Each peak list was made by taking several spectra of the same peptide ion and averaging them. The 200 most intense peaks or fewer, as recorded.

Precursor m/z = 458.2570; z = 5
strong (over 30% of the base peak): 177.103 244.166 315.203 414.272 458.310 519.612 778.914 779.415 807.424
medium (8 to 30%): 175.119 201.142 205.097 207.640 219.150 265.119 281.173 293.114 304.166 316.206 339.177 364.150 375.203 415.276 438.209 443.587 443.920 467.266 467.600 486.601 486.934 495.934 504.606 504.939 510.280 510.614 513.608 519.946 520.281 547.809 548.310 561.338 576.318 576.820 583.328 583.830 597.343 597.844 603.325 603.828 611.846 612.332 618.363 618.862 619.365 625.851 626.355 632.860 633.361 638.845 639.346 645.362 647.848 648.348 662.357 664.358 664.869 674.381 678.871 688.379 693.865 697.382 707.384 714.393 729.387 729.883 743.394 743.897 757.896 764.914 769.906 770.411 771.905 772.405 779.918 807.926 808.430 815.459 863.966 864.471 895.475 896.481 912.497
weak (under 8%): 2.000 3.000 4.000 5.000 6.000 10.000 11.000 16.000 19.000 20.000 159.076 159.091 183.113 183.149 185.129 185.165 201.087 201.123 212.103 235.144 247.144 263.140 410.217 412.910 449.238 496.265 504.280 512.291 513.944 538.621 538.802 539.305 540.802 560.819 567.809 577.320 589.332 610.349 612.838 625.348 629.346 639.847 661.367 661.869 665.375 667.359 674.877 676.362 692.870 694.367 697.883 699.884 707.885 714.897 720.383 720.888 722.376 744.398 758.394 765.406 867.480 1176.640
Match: ASAHASRTLKAVYEAIGFVAKP
Confidence: almost certain
Modified residues: none; Theoretical neutral mass: 2286.2485 Da; Matched intensity: 48%; Species: Escherichia coli
Assignments:
b2+	159.076
internal-GF-CO	177.103
internal-AI	185.129
internal-EA	201.087
internal-GF	205.097
y4++	207.640
b3-H2O+	212.103
internal-FV-CO	219.150
internal-VY-CO	235.144
y2+	244.166
internal-FV	247.144
internal-VY	263.140
internal-YE-CO	265.119
y5++	281.173
internal-YE	293.114
internal-GFV	304.166
y3+	315.203
y3+ isotope	316.206
internal-YEA	364.150
internal-GFVA	375.203
a5+	410.217
y4+	414.272
y4+ isotope	415.276
b5+	438.209
b14+++	495.934
b14+++ isotope	496.265
b10++	512.291
b15+++	519.612
b15+++ isotope	519.946
b15+++ 2nd isotope	520.281
b11-H2O++	538.802
b11-H2O++ isotope	539.305
b11++	547.809
b11++ isotope	548.310
y5+	561.338
b17+++	576.318
b12++	597.343
b12++ isotope	597.844
y6+	618.363
y6+ isotope	619.365
b13++	678.871
y13-NH3++	688.379
b14++	743.394
b14++ isotope	743.897
b14++ 2nd isotope	744.398
b15-H2O++	769.906
b15-H2O++ isotope	770.411
b15++	778.914
b15++ isotope	779.415
b15++ 2nd isotope	779.918
b17++	863.966
b17++ isotope	864.471
a9+	867.480
b9+	895.475
b9+ isotope	896.481
b12-NH3+	1176.640

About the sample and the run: Taxonomy: Escherichia coli. The peptide ions were fragmented by HCD.